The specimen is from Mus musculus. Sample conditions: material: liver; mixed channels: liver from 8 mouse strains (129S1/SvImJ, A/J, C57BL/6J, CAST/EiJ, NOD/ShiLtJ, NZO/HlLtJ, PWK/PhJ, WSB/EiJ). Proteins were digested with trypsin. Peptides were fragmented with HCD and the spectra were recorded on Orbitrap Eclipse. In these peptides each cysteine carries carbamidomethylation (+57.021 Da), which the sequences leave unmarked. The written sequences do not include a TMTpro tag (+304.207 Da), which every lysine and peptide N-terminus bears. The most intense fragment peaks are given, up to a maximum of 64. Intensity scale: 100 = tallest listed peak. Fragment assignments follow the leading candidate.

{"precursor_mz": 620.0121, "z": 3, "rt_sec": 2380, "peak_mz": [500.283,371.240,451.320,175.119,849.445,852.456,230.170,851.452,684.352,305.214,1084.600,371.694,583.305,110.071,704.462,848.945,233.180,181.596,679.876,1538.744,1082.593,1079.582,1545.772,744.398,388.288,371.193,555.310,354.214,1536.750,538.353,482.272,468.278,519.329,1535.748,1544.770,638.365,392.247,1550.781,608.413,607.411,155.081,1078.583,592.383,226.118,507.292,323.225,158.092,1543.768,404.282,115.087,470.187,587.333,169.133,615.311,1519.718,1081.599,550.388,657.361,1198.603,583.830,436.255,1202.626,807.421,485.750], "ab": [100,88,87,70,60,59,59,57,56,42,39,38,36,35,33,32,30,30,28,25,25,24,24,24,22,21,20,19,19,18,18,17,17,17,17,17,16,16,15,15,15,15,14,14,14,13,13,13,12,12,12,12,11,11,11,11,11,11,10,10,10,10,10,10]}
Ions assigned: 175.119 y1, 371.240 y3, 500.283 y4, 615.311 y5, 638.365 y8++, 468.278 b1, 583.305 b2, 679.876 b6++, 744.398 b7++, 158.092 y1-NH3, 354.214 y3-NH3, 482.272 y4-H2O, 555.310 a2, 305.214 whole tag
Candidate peptides: {"YDVEKDEPVR": "99%"}
Elemental formula: C70[13C]14H134N16[15N]4O26; Bond coverage: 6 of 9; Species: Mus musculus; Measured neutral mass: 1857.014 Da; Stretches of unproven order: V3-K5, P8-V9